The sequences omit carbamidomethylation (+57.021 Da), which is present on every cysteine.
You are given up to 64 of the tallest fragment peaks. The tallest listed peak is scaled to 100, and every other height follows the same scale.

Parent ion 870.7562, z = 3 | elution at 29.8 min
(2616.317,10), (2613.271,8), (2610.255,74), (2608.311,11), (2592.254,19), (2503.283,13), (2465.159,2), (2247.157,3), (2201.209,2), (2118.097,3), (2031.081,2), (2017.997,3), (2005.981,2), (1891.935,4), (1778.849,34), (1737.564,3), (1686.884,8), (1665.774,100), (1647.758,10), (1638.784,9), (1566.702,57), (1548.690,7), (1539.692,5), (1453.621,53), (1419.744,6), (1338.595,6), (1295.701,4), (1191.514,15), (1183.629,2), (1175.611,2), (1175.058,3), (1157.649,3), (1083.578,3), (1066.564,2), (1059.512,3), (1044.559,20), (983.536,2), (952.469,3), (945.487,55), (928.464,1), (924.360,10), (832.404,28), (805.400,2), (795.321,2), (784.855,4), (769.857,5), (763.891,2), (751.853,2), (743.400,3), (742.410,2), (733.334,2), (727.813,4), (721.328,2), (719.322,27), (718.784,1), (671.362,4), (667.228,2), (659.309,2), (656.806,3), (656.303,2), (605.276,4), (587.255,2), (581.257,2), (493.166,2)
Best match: TDM[Oxidation]ESSKEPGLFDLVIINDDLDK, 0.99
PTMs: oxidation on M3
Formula: C112H180N26O43S
Error: +1.9 ppm
Share of listed intensity explained: 79%
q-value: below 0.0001
Source protein: Guanylate kinase (Guk1, Q64520)
Position in protein: 154-176
Protein's organism: Mus musculus
Measured neutral mass: 2609.247 Da
Peak assignments: {"y5": 605.28, "y6": 719.32, "y7": 832.40, "y8": 945.49, "y9": 1044.56, "y10": 1157.65, "y12": 1419.74, "y15": 1686.88, "y18": 2031.08, "y19": 2118.10, "y20": 2247.16, "b4": 493.17, "b6": 667.23, "b7": 795.32, "b8": 924.36, "b11": 1191.51, "b12": 1338.60, "b13": 1453.62, "b14": 1566.70, "b15": 1665.77, "b16": 1778.85, "b17": 1891.94, "b18": 2005.98, "b21++": 1175.06, "y8-NH3": 928.46, "b11-H2O++": 587.26, "b13-NH3++": 718.78, "b14-H2O": 1548.69, "b15-H2O": 1647.76, "prec": 2610.26}

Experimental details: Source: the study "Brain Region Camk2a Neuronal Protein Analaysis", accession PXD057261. The sample under study is from Mus musculus. Brain tissue sonicated in urea/SDS lysis buffer, lipid and nucleic acid removal, pre-clearing, enrichment of azide-labelled proteins on DBCO agarose beads, digestion, desalting; nanoElute C18 25 cm, 32 min gradient, timsTOF Pro DDA-PASEF. Sample details: extract: BONCAT-labelled protein enrichment (DBCO beads). The peptides result from digestion with trypsin. Instrument = timsTOF Pro.